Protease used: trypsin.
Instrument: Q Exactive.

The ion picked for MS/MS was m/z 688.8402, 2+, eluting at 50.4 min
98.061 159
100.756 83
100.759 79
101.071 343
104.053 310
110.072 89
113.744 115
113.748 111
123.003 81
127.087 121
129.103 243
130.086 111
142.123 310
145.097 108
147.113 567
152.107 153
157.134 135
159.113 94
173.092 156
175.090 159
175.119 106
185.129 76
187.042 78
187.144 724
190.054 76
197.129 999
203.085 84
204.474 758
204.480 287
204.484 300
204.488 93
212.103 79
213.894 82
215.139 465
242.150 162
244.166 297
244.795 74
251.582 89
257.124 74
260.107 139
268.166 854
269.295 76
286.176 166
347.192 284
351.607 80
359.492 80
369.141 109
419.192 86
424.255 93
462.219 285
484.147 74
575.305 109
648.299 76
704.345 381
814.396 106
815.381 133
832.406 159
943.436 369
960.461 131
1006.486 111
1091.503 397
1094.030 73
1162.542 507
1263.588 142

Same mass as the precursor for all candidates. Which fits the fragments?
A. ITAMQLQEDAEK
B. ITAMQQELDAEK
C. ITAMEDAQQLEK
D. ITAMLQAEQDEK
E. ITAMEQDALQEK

Candidate B. Match counts for b and y ions: 10 for A, 12 for B, 7 for C, 7 for D and 7 for E.

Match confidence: 99%
What each peak is: y1 147.113, y3 347.192, y4 462.219, y5 575.305, y6 704.345, y7 832.406, y8 960.461, y9 1091.503, y10 1162.542, y11 1263.588, b2 215.139, b3 286.176, y1-H2O 129.103, y1-NH3 130.086, y7-H2O 814.396, y7-NH3 815.381, y8-NH3 943.436, b2-H2O 197.129, b3-H2O 268.166, a2 187.144, TA-CO internal 145.097, TA internal 173.092, AM-CO internal 175.090, AM internal 203.085, QQ internal 257.124, MQ internal 260.107, immonium Q 101.071, immonium M 104.053